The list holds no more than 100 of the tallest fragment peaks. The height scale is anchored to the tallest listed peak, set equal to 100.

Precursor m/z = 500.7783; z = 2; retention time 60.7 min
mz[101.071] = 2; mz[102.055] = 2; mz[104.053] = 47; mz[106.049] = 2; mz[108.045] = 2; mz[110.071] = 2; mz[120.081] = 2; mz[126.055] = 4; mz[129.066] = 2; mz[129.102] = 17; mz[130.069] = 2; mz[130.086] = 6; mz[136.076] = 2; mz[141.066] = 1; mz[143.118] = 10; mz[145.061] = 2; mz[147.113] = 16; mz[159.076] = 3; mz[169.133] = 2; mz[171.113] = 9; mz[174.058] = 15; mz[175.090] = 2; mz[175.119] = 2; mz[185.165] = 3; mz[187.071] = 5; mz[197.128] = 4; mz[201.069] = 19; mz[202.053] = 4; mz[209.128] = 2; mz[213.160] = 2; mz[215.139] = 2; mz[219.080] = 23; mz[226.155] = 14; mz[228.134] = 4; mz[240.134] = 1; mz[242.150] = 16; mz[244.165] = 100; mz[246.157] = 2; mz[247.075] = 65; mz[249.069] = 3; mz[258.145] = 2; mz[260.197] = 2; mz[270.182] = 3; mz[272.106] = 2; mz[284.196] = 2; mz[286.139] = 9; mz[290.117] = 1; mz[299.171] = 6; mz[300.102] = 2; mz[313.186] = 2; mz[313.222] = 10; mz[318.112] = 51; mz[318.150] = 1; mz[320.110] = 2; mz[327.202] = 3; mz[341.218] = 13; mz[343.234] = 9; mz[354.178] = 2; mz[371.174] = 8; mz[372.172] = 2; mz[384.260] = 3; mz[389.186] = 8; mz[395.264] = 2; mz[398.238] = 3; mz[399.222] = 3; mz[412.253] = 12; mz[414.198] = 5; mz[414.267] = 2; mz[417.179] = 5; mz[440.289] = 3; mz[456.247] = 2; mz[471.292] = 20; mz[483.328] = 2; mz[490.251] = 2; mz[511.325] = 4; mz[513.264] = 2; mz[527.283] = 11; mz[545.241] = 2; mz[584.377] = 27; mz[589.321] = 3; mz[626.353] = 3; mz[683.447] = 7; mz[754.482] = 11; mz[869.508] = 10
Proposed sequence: MDAVIGAVPK
Conf.: 99%
Other candidates: none
Precursor mass error: -0.3 ppm; Intensity explained: 75%; Bonds covered: 9 of 9; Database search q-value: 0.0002; Measured neutral mass: 999.542 Da; Residues the ladder does not order: none
Fragment annotation: internal-GA-CO at 101.071; M immonium at 104.053; internal-GA at 129.066; y1-H2O at 129.102; y1-NH3 at 130.086; internal-AV-CO at 143.118; y1 at 147.113; internal-DA-CO at 159.076; internal-VP-CO at 169.133; internal-AV at 171.113; internal-VI-CO at 185.165; internal-DA at 187.071; internal-VP at 197.128; internal-VI at 213.160; a2 at 219.080; y2-H2O at 226.155; internal-GAV at 228.134; internal-IGA at 242.150; y2 at 244.165; b2 at 247.075; internal-VIG at 270.182; internal-AVI at 284.196; internal-DAV at 286.139; a3 at 290.117; b3-H2O at 300.102; b3 at 318.112; internal-AVIG at 341.218; y3 at 343.234; a4 at 389.186; internal-DAVI at 399.222; y4 at 414.267; b4 at 417.179; y5 at 471.292; y6 at 584.377; y7 at 683.447; y8 at 754.482; y9 at 869.508

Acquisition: Organism of origin: Chlorella vulgaris. The sample: material: whole cells; treatment: spark discharge; extract: pellet; time: directly processed. Cleaved with trypsin. Instrument used: Q Exactive. Fragmentation used: HCD.